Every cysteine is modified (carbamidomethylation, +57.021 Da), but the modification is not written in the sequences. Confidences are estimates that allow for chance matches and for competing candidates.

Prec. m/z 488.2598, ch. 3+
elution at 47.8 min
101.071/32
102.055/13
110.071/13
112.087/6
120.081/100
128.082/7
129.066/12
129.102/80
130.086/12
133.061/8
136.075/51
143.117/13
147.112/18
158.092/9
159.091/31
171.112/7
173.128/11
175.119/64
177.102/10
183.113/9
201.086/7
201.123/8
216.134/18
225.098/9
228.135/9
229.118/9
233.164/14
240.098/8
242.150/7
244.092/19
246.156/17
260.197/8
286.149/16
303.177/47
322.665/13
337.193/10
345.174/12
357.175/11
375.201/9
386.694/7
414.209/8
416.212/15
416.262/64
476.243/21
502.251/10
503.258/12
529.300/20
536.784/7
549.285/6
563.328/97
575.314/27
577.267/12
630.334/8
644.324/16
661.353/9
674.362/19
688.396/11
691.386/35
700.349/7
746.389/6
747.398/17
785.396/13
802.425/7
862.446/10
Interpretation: SKEALDQQFIQR
Confidence in the match: firm, 99%
Modifications: none
Formula: C63H103N19O21
Calculated monoisotopic mass: 1461.7576 Da
Mass error: -0.0 ppm
Explained intensity: 55%
Bond coverage: 10 of 11
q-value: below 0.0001
Measured neutral mass: 1461.758 Da
Order taken from the database: S1-K2
Peak annotations:
175.119 → y1
303.177 → y2
416.262 → y3
563.328 → y4
691.386 → y5
216.134 → b2
345.174 → b3
416.212 → b4
529.300 → b5
644.324 → b6
322.665 → b6 2+
386.694 → b7 2+
158.092 → y1-NH3
286.149 → y2-NH3
674.362 → y5-NH3
802.425 → y6-NH3
201.086 → internal EA
201.123 → internal LD-CO
229.118 → internal LD
242.150 → internal IQ
244.092 → internal DQ
357.175 → internal LDQ
101.071 → immonium Q
102.055 → immonium E
112.087 → immonium R-NH3
120.081 → immonium F

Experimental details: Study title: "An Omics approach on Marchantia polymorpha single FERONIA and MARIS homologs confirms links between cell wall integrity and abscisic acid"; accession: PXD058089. In terms of species, the sample is from Marchantia polymorpha. Sample details: run type: fraction series; material: thallus with rhizoids; pooled conditions: Tak-1, Tak-2, Mpfer-1, Mpmri-1; extract: strong cation exchange fractionation; fraction: SCX fraction 8. Proteolysis was carried out with trypsin. Setup: Q Exactive Plus, HCD.